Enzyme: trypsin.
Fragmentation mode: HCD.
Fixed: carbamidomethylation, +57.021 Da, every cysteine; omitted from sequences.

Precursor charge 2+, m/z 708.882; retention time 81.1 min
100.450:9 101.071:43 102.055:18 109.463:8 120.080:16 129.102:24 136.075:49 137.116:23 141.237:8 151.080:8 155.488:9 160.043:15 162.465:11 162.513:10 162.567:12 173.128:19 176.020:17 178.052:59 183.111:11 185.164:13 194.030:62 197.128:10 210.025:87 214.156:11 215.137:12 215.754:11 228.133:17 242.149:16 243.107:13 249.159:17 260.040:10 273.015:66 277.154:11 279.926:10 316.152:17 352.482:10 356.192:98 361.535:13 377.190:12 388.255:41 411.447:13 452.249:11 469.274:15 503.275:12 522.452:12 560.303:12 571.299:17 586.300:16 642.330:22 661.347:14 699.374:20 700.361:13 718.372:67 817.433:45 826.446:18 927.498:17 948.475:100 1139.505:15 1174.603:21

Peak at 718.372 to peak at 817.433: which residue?
The match is valine (V): gap 99.061, residue mass 99.068.

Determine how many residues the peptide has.
It contains 14 residues.

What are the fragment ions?
y4 388.255, y5 503.275, y6 560.303, y7 661.347, y8 718.372, y9 817.433, y10 948.475, b2 228.133, b3 356.192, b4 469.274, b6 699.374, y1-H2O 129.102, y12-H2O 2+ 586.300, b4-NH3 452.249, parent-NH3 2+ 700.361, internal GLA 242.149, imm(Q) 101.071

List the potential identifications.
  LNQIMVGTGN(+0.98)GLAK [99%]